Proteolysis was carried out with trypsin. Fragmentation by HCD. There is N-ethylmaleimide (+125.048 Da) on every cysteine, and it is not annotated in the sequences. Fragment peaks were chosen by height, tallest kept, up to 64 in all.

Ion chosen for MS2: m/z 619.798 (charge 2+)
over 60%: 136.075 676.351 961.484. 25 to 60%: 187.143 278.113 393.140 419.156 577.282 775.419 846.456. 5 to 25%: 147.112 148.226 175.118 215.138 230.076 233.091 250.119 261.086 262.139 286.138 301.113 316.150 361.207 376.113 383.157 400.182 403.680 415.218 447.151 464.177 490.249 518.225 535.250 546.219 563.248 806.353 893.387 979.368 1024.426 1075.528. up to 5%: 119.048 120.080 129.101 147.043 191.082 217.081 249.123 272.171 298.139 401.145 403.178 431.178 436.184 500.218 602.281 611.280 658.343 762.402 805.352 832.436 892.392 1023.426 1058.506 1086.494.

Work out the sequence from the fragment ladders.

A neutral mass of 1237.581 Da follows from the precursor at m/z 619.798 with charge 2+.

y series | from C-terminus | start H2O + H+ (19.018):
y1 147.112: +128.094 = K
y2 262.139: +115.027 = D
y3 361.207: +99.068 = V
y4 490.249: +129.042 = E
y5 577.282: +87.033 = S
y6 676.351: +99.069 = V
y7 775.419: +99.068 = V
y8 846.456: +71.037 = A
y9 961.484: +115.028 = D
y10 1075.528: +114.044 = N
Remaining mass between the last y ion and MH+: 163.06 = Y

From a start of one proton (1.007), the b ions read from the N-terminal end:
b2 278.113: +277.106 = possibly N + Y (order not shown)
b3 393.140: +115.027 = D
b4 464.177: +71.037 = A
b5 563.248: +99.071 = V

Assigned peptide YNDAVVSEVDK, theoretical mass 1237.583 Da.

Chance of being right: 99%
Explained peaks:
- y(1)-H2O, 129.101
- Imm-Y, 136.075
- y(1), 147.112
- internal-SE, 217.081
- internal-ND, 230.076
- a(2), 250.119
- b(2)-NH3, 261.086
- y(2), 262.139
- b(2), 278.113
- internal-DAV, 286.138
- internal-VSE-H2O, 298.139
- internal-NDA, 301.113
- internal-VSE, 316.150
- y(3), 361.207
- b(3)-NH3, 376.113
- b(3), 393.140
- internal-NDAV, 400.182
- y(8)-NH3++, 415.218
- internal-SEVD, 431.178
- a(4), 436.184
- b(4)-NH3, 447.151
- b(4), 464.177
- y(4), 490.249
- a(5), 535.250
- b(5)-NH3, 546.219
- b(5), 563.248
- y(5), 577.282
- p-NH3++, 611.280
- y(6)-H2O, 658.343
- y(6), 676.351
- y(7), 775.419
- y(8), 846.456
- y(9), 961.484
- y(10)-NH3, 1058.506
- y(10), 1075.528